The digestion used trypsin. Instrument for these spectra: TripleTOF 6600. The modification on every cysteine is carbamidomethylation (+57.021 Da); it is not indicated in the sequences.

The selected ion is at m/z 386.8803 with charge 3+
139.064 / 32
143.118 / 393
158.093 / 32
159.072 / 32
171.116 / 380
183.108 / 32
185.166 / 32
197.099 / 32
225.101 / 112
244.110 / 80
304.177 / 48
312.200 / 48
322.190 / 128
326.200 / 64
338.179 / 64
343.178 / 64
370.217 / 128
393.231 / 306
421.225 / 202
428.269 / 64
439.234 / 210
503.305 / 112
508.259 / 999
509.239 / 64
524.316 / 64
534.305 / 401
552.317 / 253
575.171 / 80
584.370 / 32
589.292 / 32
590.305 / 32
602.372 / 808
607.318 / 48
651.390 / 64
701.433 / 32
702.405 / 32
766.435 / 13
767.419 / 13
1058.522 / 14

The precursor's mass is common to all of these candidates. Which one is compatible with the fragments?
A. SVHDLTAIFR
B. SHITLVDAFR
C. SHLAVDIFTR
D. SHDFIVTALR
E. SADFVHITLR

SHITLVDAFR, option B.

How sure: 0.99
Fragment assignments:
y2	322.190
y3	393.231
y4	508.259
y5	607.318
b2	225.101
b3	338.179
b4	439.234
b5	552.317
b6	651.390
b6 2+	326.200
y1-NH3	158.093
y5-NH3	590.305
y6-H2O	702.405
b4-H2O	421.225
b5-H2O	534.305